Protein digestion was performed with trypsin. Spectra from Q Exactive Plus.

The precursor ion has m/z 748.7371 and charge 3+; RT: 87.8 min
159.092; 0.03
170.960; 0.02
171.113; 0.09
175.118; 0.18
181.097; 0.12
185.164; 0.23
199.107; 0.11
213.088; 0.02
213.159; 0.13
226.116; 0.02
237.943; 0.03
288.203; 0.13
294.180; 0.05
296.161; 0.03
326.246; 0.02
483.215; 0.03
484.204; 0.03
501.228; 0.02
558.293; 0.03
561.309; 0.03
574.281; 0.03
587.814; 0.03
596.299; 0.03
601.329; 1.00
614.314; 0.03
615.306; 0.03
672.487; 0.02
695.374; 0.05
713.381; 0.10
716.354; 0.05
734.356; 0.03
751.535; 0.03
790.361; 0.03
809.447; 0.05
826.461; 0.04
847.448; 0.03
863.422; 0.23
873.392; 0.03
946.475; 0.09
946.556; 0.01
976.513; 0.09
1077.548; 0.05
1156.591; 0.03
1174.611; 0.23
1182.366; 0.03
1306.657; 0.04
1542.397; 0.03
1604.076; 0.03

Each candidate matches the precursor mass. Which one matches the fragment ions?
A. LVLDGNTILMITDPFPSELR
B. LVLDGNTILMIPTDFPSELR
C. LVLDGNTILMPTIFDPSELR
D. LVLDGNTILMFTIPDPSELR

C.

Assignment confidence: confident
Peak identities: 171.113 -> internal-PT-CO, 175.118 -> y1+, 181.097 -> internal-PT-H2O, 185.164 -> a2+, 199.107 -> internal-PT, 213.088 -> internal-DP, 213.159 -> b2+, 288.203 -> y2+, 326.246 -> b3+, 574.281 -> internal-PTIFD, 587.814 -> y10++, 601.329 -> y5+, 695.374 -> b7-H2O+, 713.381 -> b7+, 716.354 -> y6+, 809.447 -> b8-NH3+, 826.461 -> b8+, 863.422 -> y7+, 976.513 -> y8+, 1077.548 -> y9+, 1156.591 -> y10-H2O+, 1174.611 -> y10+